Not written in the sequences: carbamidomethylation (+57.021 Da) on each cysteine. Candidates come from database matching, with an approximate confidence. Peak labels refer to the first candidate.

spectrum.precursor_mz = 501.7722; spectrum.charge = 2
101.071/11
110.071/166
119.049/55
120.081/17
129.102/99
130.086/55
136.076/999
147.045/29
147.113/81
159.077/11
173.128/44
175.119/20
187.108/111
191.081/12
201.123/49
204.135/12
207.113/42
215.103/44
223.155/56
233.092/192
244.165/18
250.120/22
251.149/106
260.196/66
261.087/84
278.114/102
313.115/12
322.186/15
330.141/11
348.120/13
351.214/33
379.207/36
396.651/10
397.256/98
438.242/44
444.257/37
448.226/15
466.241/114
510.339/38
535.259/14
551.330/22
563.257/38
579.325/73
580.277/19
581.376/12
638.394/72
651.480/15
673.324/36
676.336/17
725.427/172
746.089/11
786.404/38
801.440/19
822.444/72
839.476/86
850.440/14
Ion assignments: 147.113 [y1+ +K], 260.196 [y2+ +I], 397.256 [y3+ +H], 510.339 [y4+ +L], 581.376 [y5+ +A], 638.394 [y6+ +G], 725.427 [y7+ +S], 839.476 [y8+ +N], 278.114 [b2+ +YN], 129.102 [y1-H2O+], 130.086 [y1-NH3+], 822.444 [y8-NH3+], 261.087 [b2-NH3+], 348.120 [b3-NH3+], 250.120 [a2+], 223.155 [LH-CO internal], 251.149 [LH internal], 322.186 [ALH internal], 330.141 [NSGA internal], 379.207 [GALH internal], 110.071 [immonium H], 136.076 [immonium Y]
Shortlist:
1) YNSGALHIK | almost certain
Modified residues: none
Theoretical neutral mass: 1001.5294 Da
Mass error: +0.4 ppm
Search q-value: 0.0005
Protein's organism: Homo sapiens
Precursor neutral mass: 1001.530 Da
Stretches of unproven order: none

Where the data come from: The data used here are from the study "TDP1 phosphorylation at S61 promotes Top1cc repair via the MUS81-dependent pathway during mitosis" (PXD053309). Organism(s): Homo sapiens. Proteolysis was carried out with trypsin. The fragmentation method was HCD, and the measurements were made on Q Exactive.